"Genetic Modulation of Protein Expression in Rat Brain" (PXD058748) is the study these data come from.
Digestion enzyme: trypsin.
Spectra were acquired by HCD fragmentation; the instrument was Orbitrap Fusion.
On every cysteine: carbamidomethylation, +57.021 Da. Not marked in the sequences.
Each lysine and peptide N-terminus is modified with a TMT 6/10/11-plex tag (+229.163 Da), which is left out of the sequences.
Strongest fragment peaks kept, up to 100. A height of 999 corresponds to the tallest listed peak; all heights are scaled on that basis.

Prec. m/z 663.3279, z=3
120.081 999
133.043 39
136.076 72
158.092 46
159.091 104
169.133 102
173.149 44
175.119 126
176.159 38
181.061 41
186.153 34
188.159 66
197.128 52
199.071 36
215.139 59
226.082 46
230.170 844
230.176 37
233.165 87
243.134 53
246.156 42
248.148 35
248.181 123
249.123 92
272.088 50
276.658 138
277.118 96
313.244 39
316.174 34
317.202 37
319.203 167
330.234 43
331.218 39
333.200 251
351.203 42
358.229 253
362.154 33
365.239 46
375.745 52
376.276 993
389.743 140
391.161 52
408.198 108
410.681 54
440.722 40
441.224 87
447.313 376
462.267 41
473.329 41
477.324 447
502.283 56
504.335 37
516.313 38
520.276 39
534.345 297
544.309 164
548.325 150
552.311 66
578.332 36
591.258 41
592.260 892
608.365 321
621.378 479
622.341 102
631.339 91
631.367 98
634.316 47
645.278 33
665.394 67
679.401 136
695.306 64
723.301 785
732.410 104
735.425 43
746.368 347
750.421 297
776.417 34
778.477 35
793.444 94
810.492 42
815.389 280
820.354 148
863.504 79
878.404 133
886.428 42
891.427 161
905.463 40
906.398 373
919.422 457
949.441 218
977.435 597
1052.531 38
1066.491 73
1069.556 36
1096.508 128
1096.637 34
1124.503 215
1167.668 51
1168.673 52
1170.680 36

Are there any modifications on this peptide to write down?
Negative.

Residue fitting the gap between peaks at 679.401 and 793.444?
The gap is 114.043, which matches asparagine (N), residue mass 114.043.

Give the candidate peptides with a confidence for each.
#1 SCDMPVFENAMTK	firm

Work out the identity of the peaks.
{"immonium F": 120.081, "immonium C(cam)": 133.043, "tag ion": 230.170, "b1": 317.202, "y1": 376.276, "int(FEN)": 391.161, "y2": 477.324, "b3": 592.260, "y3": 608.365, "y4": 679.401, "a4": 695.306, "b4": 723.301, "y5-NH3": 776.417, "y5": 793.444, "b5": 820.354, "a6": 891.427, "y6-NH3": 905.463, "b6": 919.422, "y7-NH3": 1052.531, "b7": 1066.491, "y7": 1069.556}